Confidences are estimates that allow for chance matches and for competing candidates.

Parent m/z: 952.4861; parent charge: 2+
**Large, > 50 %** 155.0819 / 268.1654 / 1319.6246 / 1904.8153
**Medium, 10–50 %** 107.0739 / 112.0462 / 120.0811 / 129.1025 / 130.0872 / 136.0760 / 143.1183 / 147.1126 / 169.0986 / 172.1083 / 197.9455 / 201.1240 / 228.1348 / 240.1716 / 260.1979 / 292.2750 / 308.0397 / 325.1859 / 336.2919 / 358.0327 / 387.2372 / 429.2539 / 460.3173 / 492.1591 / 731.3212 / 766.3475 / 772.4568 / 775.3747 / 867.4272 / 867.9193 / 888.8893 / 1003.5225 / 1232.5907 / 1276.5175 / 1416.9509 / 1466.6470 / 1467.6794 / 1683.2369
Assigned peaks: imm F (120.0811) | y1-H2O (129.1025) | y1-NH3 (130.0872) | a2 (143.1183) | y1 (147.1126) | internal PG (155.0819) | internal PA (169.0986) | internal TV (201.1240) | a3 (240.1716) | y2 (260.1979) | b3 (268.1654) | b4 (325.1859) | y4 (460.3173) | y8 (772.4568) | y18++ (867.4272) | y10 (1003.5225) | y13 (1232.5907) | y14 (1319.6246)
Candidates:
1) GLPGLFSGGDC[Carbamidomethyl]ASGPATVIK	99%
Modifications: carbamidomethylation on C11; Formula: C83H134N22O27S; Theoretical neutral mass: 1902.9509 Da; Source protein: Glutamate synthase (NADPH) small subunit (TPE_2308, S5ZQ60); Position in protein: 498-517; Neutral mass: 1902.958 Da

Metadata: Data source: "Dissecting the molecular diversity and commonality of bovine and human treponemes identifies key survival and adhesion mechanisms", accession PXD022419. The sample: organism: Treponema pedis; material: cell pellet. Cleavage enzyme: trypsin. Spectrometer: Q Exactive.